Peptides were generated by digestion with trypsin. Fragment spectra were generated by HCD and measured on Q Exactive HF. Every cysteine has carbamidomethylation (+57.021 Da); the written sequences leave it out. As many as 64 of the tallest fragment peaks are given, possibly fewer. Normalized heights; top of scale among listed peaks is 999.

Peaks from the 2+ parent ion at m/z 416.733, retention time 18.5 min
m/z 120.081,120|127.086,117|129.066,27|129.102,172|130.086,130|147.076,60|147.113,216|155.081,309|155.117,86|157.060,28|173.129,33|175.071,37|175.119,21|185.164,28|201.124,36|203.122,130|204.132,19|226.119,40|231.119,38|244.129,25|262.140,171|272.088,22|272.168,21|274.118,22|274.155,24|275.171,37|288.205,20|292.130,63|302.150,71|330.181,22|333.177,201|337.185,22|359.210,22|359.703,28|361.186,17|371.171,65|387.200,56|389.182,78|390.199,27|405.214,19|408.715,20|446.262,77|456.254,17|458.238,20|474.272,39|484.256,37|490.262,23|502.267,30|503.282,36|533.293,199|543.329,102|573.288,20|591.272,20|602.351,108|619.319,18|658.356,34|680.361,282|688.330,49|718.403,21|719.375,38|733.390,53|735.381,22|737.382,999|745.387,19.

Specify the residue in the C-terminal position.
That is lysine (K).

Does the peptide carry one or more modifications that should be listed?
No.

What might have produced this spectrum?
#1 VMVLDAGK (almost certain, 99%)

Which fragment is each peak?
y(1) (147.113), y(2) (204.132), y(3) (275.171), y(4) (390.199), y(5) (503.282), y(6) (602.351), y(7) (733.390), b(2) (231.119), b(3) (330.181), y(1)-18 (129.102), y(1)-17 (130.086), a(2) (203.122)

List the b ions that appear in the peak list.
b2 and b3.

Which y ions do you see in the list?
y1, y2, y3, y4, y5, y6 and y7.